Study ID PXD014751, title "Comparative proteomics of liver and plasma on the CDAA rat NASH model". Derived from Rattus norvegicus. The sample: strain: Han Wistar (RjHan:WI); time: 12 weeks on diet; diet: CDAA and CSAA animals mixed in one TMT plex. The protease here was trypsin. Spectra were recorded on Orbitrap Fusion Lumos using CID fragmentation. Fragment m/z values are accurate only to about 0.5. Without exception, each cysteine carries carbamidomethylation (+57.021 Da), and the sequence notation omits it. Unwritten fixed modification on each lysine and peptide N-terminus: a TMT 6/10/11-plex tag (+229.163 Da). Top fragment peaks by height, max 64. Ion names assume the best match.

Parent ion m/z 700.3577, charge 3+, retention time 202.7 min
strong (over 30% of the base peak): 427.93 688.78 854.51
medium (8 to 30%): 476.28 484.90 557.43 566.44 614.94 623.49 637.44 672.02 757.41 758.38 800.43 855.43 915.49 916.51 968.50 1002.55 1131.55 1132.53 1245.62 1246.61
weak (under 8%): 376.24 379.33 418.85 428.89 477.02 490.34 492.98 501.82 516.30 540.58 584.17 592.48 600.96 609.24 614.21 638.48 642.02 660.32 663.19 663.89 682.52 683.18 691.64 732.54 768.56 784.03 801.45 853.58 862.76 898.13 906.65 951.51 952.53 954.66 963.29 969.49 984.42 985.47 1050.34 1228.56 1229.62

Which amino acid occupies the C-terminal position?
R (arginine).

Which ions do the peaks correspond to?
mz,ion
427.93,y8 2+
854.51,y8
757.41,y7
1245.62,b8
484.90,y9 2+
855.43,y8 iso1
1246.61,b8 iso1
915.49,b5
1131.55,b7
672.02,b9 2+
623.49,b8 2+
968.50,y9
637.44,b3
800.43,b4
566.44,b7 2+
1132.53,b7 iso1
916.51,b5 iso1
758.38,y7 iso1
1002.55,b6
951.51,y9-NH3
969.49,y9 iso1
1228.56,b8-NH3
801.45,b4 iso1
660.32,y6
638.48,b3 iso1
1229.62,b8-NH3 iso1
490.34,b2
516.30,y4
952.53,y9-NH3 iso1

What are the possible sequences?
IFFYDSENPPGSEVLR
Confidence in the match: 0.99